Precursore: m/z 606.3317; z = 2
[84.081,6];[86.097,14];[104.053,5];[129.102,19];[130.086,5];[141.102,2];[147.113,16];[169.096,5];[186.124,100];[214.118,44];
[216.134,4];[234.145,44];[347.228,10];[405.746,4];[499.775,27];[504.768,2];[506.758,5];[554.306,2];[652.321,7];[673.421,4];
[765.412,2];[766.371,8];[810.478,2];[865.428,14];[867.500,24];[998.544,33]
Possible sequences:
#1 NVMGHNLVISK (98%)
Calculated monoisotopic mass: 1210.6492 Da
Precursor error: -0.3 ppm
Matched intensity: 94%
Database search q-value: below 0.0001
Precursor neutral mass: 1210.649 Da
Residues whose order the peaks leave open: N1-V2, N6-L7
Fragment assignments:
[84.081,6] <Imm-K-NH3>;[86.097,14] <Imm-L/I>;[104.053,5] <Imm-M>;[129.102,19] <y1-H2O>;[130.086,5] <y1-NH3>;[141.102,2] <?>;[147.113,16] <y1>;[169.096,5] <?>;[186.124,100] <a2>;[214.118,44] <b2>;
[216.134,4] <y2-H2O>;[234.145,44] <y2>;[347.228,10] <y3>;[405.746,4] <y7^2>;[499.775,27] <y9^2>;[504.768,2] <?>;[506.758,5] <?>;[554.306,2] <?>;[652.321,7] <?>;[673.421,4] <y6>;
[765.412,2] <?>;[766.371,8] <b7>;[810.478,2] <y7>;[865.428,14] <b8>;[867.500,24] <y8>;[998.544,33] <y9>

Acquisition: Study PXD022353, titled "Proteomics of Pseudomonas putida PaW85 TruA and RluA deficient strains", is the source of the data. The sample was taken from Pseudomonas putida KT2440. Sample details: strain: PaW85 (KT2440 isogenic); material: whole cells; genotype: wild type; medium: M9 glucose + casamino acids; time: mid-log phase. The peptides come from proteins digested with trypsin. The instrument in this experiment was LTQ Orbitrap XL.